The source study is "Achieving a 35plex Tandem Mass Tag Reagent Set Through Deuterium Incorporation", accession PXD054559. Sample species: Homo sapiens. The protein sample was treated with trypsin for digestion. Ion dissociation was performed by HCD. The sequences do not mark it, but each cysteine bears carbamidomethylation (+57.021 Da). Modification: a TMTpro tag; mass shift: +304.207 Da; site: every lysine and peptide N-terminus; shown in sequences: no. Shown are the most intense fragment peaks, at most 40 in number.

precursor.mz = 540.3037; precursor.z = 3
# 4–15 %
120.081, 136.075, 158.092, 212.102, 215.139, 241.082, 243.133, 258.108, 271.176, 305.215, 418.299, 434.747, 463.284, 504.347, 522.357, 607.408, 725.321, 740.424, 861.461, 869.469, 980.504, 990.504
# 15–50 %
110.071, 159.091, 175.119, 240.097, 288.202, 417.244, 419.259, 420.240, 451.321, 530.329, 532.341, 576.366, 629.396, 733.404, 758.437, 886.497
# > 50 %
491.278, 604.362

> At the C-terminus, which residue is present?
Residue: arginine (R).

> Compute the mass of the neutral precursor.
Neutral mass = 3 × (m/z − 1.00728) = 1617.889 Da.

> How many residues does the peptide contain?
11 residues.

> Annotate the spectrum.
175.12 y1, 288.20 y2, 417.24 y3, 530.33 y4, 629.40 y5, 758.44 y6, 886.50 y7, 420.24 b1, 491.28 b2, 604.36 b3, 733.40 b4, 861.46 b5, 990.50 b6, 158.09 y1-17, 271.18 y2-17, 740.42 y6-18, 869.47 y7-17, 434.75 y7-18^2, 463.28 a2, 576.37 a3, 215.14 int LE-28, 240.10 int EQ-18, 243.13 int LE, 258.11 int EQ, 305.22 intact tag

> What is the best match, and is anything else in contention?
DALEQEVIELR
Posterior probability: 99%
Other contenders: none close